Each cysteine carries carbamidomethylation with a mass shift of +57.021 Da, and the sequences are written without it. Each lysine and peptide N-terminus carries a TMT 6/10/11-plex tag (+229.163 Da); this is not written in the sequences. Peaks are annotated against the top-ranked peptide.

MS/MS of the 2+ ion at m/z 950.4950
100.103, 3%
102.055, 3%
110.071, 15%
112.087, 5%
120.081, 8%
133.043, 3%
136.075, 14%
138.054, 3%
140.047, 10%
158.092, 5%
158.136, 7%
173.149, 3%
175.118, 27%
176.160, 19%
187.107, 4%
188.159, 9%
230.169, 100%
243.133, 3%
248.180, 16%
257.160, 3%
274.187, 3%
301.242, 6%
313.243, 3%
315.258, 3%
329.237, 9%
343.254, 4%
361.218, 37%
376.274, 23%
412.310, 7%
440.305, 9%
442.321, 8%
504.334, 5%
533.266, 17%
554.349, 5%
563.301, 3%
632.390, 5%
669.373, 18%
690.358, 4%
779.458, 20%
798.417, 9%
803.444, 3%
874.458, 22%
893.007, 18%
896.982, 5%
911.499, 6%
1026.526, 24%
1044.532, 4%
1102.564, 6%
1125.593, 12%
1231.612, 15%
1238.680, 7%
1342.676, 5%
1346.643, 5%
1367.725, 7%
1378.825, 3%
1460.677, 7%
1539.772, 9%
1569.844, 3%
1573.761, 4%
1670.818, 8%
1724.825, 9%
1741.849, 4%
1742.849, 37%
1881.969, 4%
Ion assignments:
m/z 230.169: whole tag
m/z 361.218: y3
m/z 175.118: y1
m/z 1026.526: b7
m/z 874.458: y8
m/z 669.373: b4
m/z 533.266: y5
m/z 1231.612: y11
m/z 1125.593: b8
m/z 798.417: b5
m/z 1539.772: b12
m/z 440.305: b2
m/z 1238.680: b9
m/z 1460.677: y13
m/z 1367.725: b10
m/z 412.310: a2
m/z 1102.564: y10
m/z 911.499: b6
m/z 554.349: b3
m/z 158.092: y1-NH3
m/z 1346.643: y12
m/z 112.087: R-NH3 immonium
m/z 1573.761: y14
m/z 257.160: y2-NH3
m/z 274.187: y2
m/z 102.055: E immonium
Peptide: PLNDEIDVLEGDSVR, probability 99%
Modifications: only the fixed ones
Error: -1.8 ppm
Intensity explained: 54%
Backbone bonds with an ion: 13 of 14
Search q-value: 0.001
Species: Nematostella vectensis
Stretches of unproven order: G11-D12

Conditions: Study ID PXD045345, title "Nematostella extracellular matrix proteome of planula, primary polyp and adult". Sample: Nematostella vectensis. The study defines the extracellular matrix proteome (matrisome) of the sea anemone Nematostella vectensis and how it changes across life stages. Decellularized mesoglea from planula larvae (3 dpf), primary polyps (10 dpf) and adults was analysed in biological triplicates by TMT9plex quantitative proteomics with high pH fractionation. Conditions of this sample: material: decellularized mesoglea (extracellular matrix). The peptides result from digestion with trypsin. Mass spectrometer: Q Exactive.